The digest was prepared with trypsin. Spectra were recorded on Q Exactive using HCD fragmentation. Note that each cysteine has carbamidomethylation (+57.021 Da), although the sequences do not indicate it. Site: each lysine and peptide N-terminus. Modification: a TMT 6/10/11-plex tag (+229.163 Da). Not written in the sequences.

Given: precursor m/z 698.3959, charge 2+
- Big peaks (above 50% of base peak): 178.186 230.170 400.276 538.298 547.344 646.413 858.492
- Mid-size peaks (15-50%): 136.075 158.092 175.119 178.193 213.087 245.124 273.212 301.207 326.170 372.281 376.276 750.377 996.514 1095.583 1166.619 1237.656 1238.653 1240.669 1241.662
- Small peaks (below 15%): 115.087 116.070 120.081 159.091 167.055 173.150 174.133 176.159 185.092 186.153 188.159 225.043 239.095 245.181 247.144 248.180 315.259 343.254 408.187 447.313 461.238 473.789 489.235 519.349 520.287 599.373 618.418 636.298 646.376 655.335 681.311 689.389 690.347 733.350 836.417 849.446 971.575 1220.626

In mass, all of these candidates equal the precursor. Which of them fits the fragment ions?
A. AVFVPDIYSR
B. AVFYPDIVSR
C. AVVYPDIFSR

Answer A: AVFVPDIYSR. Number of matched b and y ions: 12 for A, 7 for B and 5 for C.

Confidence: 0.99
Assignments:
- 120.081: immonium F
- 136.075: immonium Y
- 158.092: y1-17
- 175.119: y1
- 185.092: int. PD-28
- 213.087: int. PD
- 230.170: tag ion
- 245.124: y2-17
- 247.144: int. VF
- 273.212: a1
- 301.207: b1
- 326.170: int. PDI
- 372.281: a2
- 400.276: b2
- 408.187: y3-17
- 489.235: int. PDIY
- 519.349: a3
- 520.287: y4-18
- 538.298: y4
- 547.344: b3
- 618.418: a4
- 636.298: y5-17
- 646.413: b4
- 689.389: prec-18^2
- 733.350: y6-17
- 750.377: y6
- 849.446: y7
- 858.492: b6
- 971.575: b7
- 996.514: y8
- 1095.583: y9